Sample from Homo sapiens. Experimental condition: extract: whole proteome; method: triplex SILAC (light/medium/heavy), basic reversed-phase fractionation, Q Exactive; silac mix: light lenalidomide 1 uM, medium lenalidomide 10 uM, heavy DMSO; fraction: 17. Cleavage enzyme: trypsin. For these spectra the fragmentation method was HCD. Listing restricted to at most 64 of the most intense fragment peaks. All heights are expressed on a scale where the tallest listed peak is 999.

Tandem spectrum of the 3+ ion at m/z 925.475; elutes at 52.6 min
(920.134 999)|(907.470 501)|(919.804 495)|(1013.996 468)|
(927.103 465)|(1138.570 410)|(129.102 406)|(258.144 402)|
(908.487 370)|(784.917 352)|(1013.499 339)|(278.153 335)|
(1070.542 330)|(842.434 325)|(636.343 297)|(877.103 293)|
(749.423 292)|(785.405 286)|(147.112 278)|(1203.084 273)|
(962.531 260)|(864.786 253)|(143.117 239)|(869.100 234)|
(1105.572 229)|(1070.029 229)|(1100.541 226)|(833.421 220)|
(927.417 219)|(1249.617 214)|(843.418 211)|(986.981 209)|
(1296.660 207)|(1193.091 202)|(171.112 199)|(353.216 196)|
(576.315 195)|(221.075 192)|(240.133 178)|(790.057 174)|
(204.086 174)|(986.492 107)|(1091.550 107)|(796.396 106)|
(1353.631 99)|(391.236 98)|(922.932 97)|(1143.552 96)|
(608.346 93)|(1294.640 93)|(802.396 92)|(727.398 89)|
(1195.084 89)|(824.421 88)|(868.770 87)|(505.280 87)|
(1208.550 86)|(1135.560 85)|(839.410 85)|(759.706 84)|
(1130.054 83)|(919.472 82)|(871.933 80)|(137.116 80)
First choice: GLSLQHIGRPHSGIDDC[+57.0215]KNIANIMK, very strong
Elemental formula: C117H196N38O36S2
Backbone bonds with an ion: 14 of 24
Protein match: ERI1 exoribonuclease 3 (ERI3, O43414)
Location: 297-321
Species: Homo sapiens
Observed mass: 2773.403 Da
Explained peaks:
147.112,y1
278.153,y2
391.236,y3
505.280,y4
576.315,y5
1013.499,y18++
1070.029,y19++
1138.570,y20++
868.770,y23+++
171.112,b2
258.144,b3
636.343,b6
749.423,b7
727.398,b14++
784.917,b15++
842.434,b16++
986.492,b18++
129.102,y1-H2O
1130.054,y20-NH3++
240.133,b3-H2O
353.216,b4-H2O
833.421,b16-H2O++
143.117,a2
608.346,a6
919.472,p-H2O+++
919.804,p-NH3+++
869.100,y23+++ isotope
920.134,p-NH3+++ isotope
1013.996,y18++ isotope